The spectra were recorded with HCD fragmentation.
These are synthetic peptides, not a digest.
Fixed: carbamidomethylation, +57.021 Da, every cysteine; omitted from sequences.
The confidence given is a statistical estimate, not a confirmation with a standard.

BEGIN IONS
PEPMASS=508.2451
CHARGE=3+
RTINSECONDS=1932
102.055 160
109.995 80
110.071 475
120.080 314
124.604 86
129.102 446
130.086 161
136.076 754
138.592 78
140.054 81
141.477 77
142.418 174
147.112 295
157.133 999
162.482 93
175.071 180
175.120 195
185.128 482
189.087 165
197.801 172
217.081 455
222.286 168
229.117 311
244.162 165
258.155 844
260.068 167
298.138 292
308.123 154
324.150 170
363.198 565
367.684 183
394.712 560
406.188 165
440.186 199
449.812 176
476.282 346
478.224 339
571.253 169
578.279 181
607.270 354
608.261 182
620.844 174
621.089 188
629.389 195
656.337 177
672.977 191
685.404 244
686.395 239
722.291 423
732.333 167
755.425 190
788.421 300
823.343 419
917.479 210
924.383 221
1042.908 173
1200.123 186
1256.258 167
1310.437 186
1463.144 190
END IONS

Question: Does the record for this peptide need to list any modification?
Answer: Negative.

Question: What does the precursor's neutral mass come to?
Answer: 1521.713 Da, the result of (m/z minus 1.00728) times 3.

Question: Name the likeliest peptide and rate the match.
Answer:
1. ALLDSVTTDEDSTR - 0.99

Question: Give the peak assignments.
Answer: 157.133 a2 | 258.155 y2-H2O | 363.198 y3 | 185.128 b2 | 722.291 y6 | 823.343 y7 | 607.270 y5 | 478.224 y4 | 924.383 y8 | 175.120 y1 | 102.055 imm. E

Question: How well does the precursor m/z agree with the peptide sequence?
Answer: Taking 508.2459 as the calculated m/z, the error equals -1.6 ppm.